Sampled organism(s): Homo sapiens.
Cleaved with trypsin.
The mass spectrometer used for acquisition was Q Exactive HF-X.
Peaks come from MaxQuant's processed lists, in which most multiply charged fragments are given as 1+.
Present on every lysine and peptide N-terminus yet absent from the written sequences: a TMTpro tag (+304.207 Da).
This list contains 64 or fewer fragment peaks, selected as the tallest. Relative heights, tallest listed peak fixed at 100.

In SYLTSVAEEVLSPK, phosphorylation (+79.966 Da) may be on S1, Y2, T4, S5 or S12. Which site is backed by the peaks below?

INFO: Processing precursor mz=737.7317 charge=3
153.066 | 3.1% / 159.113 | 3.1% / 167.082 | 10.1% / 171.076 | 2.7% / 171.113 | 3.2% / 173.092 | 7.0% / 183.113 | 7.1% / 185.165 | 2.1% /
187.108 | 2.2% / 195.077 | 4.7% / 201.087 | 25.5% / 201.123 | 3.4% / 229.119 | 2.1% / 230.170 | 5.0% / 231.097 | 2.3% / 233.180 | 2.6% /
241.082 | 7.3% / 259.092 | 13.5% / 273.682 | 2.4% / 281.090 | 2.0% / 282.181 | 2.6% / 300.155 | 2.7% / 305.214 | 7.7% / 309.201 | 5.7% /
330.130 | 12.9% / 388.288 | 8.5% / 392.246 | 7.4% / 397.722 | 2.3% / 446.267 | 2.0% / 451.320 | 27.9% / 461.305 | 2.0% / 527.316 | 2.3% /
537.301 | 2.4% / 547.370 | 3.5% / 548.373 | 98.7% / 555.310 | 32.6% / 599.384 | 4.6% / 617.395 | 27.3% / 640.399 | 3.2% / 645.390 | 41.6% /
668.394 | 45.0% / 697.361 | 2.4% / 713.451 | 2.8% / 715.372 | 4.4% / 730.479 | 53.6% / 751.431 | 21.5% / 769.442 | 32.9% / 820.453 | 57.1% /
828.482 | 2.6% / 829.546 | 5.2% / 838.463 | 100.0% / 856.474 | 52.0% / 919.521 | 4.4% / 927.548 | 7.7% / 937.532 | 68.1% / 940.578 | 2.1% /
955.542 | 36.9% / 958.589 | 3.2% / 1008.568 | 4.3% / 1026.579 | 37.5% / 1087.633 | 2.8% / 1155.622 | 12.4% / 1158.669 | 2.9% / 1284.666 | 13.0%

Modification site S12, peptide SYLTSVAEEVLS(+79.97)PK. Looking at b5 at 856.474, b6 at 955.542 and b7 at 1026.579, the match is with S12, not with S5. S12 fits b5 at 856.474, b6 at 955.542 and b7 at 1026.579; the alternative, T4, fails to. A modification at S12 accounts for b3 at 668.394, b5 at 856.474 and b7 at 1026.579, whereas one at Y2 does not.

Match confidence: almost certain
Identified fragments:
* 838.463 = b5-H2O
* 548.373 = y2
* 937.532 = b6-H2O
* 730.479 = y4-H3PO4
* 856.474 = b5
* 668.394 = b3
* 1026.579 = b7
* 955.542 = b6
* 769.442 = b4
* 555.310 = b2
* 451.320 = y1
* 617.395 = y3-H3PO4
* 201.087 = int. AE
* 751.431 = b4-H2O
* 259.092 = int. EE
* 1284.666 = b9
* 330.130 = int. AEE
* 1155.622 = b8
* 927.548 = a6
* 305.214 = whole tag
* 392.246 = b1
* 241.082 = int. EE-H2O
* 173.092 = int. AE-CO
* 309.201 = y3-H3PO4++
* 829.546 = y5-H3PO4
* 715.372 = y3
* 1008.568 = b7-H2O
* 201.123 = int. EV-CO
* 171.113 = int. VA
* 640.399 = a3
* 958.589 = y6-H3PO4
* 159.113 = int. SV-CO
* 1158.669 = y8-H3PO4
* 1087.633 = y7-H3PO4
* 300.155 = int. VAE
* 828.482 = a5
* 697.361 = y3-H2O
* 537.301 = b2-H2O
* 527.316 = a2
* 231.097 = int. EE-CO
* 187.108 = int. SV
* 229.119 = int. EV
* 281.090 = int. LS(+79.97)